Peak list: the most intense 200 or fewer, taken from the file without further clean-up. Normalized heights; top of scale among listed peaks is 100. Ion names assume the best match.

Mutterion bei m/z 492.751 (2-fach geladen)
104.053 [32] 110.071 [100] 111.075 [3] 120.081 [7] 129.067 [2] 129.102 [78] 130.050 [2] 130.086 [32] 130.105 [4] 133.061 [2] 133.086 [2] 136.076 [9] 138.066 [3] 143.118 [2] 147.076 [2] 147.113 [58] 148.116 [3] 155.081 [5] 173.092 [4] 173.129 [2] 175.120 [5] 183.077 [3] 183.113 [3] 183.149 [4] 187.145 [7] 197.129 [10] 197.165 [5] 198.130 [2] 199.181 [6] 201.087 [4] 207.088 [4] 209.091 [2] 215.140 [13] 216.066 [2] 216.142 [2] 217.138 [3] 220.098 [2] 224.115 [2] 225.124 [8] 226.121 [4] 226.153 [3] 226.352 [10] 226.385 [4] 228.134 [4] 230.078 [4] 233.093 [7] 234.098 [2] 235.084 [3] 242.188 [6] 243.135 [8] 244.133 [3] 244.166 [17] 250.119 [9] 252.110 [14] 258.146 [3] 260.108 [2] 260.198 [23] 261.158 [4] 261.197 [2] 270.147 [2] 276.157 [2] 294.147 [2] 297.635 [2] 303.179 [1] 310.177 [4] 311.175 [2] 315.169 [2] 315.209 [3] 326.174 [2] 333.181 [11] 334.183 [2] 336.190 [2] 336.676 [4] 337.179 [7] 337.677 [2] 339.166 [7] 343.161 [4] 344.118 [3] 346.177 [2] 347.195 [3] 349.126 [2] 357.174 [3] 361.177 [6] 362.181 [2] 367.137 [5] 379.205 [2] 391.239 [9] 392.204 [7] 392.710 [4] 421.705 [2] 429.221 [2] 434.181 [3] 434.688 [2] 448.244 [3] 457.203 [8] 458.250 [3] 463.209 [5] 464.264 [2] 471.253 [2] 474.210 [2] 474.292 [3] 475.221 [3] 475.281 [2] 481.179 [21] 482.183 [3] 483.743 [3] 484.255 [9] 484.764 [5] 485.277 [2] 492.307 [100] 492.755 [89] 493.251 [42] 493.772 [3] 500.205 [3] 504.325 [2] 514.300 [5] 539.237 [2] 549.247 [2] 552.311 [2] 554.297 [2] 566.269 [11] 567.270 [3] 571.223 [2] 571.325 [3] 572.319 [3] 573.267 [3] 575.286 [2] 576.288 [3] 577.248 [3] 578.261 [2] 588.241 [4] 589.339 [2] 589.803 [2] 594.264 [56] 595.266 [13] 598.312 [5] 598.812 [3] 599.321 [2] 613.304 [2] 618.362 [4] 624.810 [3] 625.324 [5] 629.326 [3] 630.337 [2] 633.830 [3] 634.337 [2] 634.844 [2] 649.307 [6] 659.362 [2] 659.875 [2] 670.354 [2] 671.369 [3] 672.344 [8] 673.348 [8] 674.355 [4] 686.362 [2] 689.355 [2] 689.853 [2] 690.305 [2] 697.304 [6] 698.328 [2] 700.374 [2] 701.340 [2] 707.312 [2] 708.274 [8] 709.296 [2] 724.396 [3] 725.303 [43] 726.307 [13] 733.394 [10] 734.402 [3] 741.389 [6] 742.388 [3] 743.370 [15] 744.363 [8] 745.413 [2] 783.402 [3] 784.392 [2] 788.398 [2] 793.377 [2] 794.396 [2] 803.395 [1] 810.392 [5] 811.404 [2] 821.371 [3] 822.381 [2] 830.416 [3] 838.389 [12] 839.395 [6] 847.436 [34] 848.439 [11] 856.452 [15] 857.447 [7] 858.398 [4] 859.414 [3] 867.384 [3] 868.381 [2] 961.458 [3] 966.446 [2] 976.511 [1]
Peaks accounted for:
ion	m/z
y1 +K	147.113
y2 +L	260.198
y3 +M	391.239
y4 +I	504.325
y5 +N	618.362
y6 +D	733.394
y7 +N	847.436
b2 +HN	252.110
b3 +D	367.137
b4 +N	481.179
b5 +I	594.264
b5++	297.635
b6 +M	725.303
b7 +L	838.389
y1-H2O	129.102
y1-NH3	130.086
y7-NH3	830.416
b2-NH3	235.084
b3-H2O	349.126
b6-NH3	708.274
b7-NH3	821.371
a2	224.115
a5	566.269
a7	810.392
parent-H2O++	483.743
int. NI	228.134
int. ND	230.078
int. DNI	343.161
int. NDN	344.118
int. NDNI	457.203
Imm-M	104.053
Imm-H	110.071
Imm-H isotope	111.075
y1-H2O isotope	130.105
y1 isotope	148.116
b4 isotope	482.183
a5 isotope	567.270
b5 isotope	595.266
b6 isotope	726.307
y6 isotope	734.402
b7-NH3 isotope	822.381
b7 isotope	839.395
y7 isotope	848.439
Top hit: HNDNIMLK (0.99)
Elemental formula: C41H69N13O13S; Calculated monoisotopic mass: 983.4859 Da; Cleavages seen: 7 of 7; Order taken from the database: none
Probably mixed in: KLNDAQAPK/2 at m/z 492.78, with b2 242.188, y2 244.166, y5 514.300, y6 629.326, b6 670.354, b7 741.389, y7 743.370, y8 856.452

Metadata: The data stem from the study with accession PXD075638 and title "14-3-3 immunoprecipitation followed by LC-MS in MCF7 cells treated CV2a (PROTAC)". Material from Homo sapiens was analysed. Sample details: strain: MCF7; material: cells; extract: pan-14-3-3 immunoprecipitation. Proteins were cut into peptides with trypsin. Measured on Orbitrap Exploris 480 (HCD).